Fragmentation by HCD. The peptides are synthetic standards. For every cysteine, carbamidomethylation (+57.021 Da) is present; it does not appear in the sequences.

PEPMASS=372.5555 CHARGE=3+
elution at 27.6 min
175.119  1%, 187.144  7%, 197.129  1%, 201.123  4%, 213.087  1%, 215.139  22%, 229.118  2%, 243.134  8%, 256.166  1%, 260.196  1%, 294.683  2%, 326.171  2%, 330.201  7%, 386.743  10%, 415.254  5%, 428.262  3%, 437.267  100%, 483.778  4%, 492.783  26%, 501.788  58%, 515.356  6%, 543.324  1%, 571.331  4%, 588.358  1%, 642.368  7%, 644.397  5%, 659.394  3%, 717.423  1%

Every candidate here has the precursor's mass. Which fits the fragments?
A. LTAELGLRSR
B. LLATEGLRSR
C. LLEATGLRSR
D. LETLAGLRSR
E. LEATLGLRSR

D

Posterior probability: 99%
Peak annotations: {"y8++": 437.27, "y9++": 501.79, "y9-H2O++": 492.78, "a2": 215.14, "y7++": 386.74, "b2": 243.13, "y6-NH3": 642.37, "y6++": 330.20, "y5-NH3": 571.33, "y6": 659.39, "y8-H2O++": 428.26, "y5++": 294.68, "b3-H2O": 326.17, "y1": 175.12, "y5": 588.36}